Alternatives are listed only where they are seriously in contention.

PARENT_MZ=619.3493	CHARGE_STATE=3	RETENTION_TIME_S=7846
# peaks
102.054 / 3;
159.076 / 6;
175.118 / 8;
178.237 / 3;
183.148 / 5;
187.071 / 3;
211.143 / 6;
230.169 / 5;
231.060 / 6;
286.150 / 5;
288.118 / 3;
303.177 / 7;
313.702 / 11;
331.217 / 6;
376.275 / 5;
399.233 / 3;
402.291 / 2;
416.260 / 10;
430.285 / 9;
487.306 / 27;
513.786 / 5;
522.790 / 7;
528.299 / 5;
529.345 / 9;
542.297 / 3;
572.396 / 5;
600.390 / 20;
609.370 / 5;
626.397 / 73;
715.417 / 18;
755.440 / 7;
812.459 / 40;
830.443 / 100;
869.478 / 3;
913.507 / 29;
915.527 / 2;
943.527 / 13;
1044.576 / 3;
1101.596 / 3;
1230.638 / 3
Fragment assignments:
175.12 → y1+ +R
303.18 → y2+ +Q
416.26 → y3+ +I
529.35 → y4+ +L
626.40 → y5+ +P
313.70 → y5++
755.44 → y6+ +E
812.46 → y7+ +G
913.51 → y8+ +T
331.22 → b1+ +(tmt)-T
430.29 → b2+ +V
487.31 → b3+ +G
600.39 → b4+ +I
715.42 → b5+ +D
830.44 → b6+ +D
943.53 → b7+ +L
1044.58 → b8+ +T
1101.60 → b9+ +G
1230.64 → b10+ +E
286.15 → y2-NH3+
399.23 → y3-NH3+
609.37 → y5-NH3+
402.29 → a2+
572.40 → a4+
915.53 → a7+
159.08 → internal TG
183.15 → internal PL-CO
187.07 → internal GE
211.14 → internal PL
231.06 → internal DD
288.12 → internal TGE
102.05 → imm(E)
230.17 → cleaved tag
Call: (tmt)-TVGIDDLTGEPLIQR (prob. 0.99)
Modified residues: a TMT 6/10/11-plex tag on the N-terminus | Molecular formula: C78[13C]4H139N20[15N]O27 | Source protein: GTP:AMP phosphotransferase AK3, mitochondrial (AK3, A0ABI7WSE2) | Organism: Felis catus

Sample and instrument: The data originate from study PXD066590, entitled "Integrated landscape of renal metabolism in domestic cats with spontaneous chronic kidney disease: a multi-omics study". The sample was taken from Felis catus. Experimental condition: material: kidney cortex. Proteins were digested with trypsin. Instrument: Orbitrap Fusion Lumos.